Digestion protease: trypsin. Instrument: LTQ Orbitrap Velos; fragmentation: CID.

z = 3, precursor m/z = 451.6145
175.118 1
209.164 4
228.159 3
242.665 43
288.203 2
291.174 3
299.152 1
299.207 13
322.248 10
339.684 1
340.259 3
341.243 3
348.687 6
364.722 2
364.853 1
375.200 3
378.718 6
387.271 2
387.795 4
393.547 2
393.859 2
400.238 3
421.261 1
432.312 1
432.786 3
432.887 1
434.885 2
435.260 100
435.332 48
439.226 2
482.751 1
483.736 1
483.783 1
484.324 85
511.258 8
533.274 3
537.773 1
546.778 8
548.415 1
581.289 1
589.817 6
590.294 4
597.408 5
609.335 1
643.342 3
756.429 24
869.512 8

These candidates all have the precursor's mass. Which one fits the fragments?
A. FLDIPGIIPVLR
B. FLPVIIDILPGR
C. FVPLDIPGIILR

Option: A; peptide: FLDIPGIIPVLR. Match counts for b and y ions: 11 for A, 1 for B and 2 for C.

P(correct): 0.99
Annotation:
175.118  y1
242.665  y4++
288.203  y2
299.207  y5++
387.271  y3
432.786  y8++
484.324  y4
597.408  y5
643.342  b6
756.429  b7
869.512  b8